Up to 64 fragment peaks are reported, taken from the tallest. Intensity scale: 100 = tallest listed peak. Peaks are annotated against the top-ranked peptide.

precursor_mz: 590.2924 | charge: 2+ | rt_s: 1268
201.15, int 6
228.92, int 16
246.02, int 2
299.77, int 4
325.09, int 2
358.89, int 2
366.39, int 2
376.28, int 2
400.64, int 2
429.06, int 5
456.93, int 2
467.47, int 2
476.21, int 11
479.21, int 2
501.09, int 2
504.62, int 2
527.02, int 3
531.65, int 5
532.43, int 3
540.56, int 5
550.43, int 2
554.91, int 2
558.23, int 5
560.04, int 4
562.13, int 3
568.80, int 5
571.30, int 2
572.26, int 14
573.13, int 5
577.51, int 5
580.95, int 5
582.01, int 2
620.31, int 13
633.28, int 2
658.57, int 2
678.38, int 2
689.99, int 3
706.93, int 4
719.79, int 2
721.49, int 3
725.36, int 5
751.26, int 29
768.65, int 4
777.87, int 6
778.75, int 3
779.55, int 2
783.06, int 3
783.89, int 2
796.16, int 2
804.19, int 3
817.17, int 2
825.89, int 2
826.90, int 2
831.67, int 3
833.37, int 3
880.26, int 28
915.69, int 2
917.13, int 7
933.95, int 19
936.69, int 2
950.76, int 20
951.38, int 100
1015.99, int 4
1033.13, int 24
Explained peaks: y2 +VK = 246.02, y5 +M[+15.9949]NI = 620.31, y6 +M = 751.26, y7 +E = 880.26, y8 +A = 951.38, y8 2+ = 476.21, b2 +VE = 228.92, b4 +AE = 429.06, b5 +M = 560.04, b9 = 1033.13, b7-NH3 = 804.19
Match: VEAEMM[+15.9949]NIVK 95%
Mods: oxidation on M6
Elemental formula: C49H86N12O17S2
Theoretical neutral mass: 1178.5675 Da
Precursor error: +2.3 ppm
Explained intensity: 53%
Cleavages seen: 6 of 9
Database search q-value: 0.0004
Source protein: Threonine--tRNA ligase (thrS, A0A2T5IQX5)
Protein positions: 122-131

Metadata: This one is from Trichococcus patagoniensis. Experimental condition: strain: DSM 18806T; material: cells; treatment: growth at 0 °C; extract: French press lysate, in-gel tryptic digest; fraction: gel slice b. The proteins underwent trypsin digestion. Spectra were acquired by CID fragmentation; the instrument was LTQ Orbitrap. Expect fragment mass errors of up to 0.5 m/z.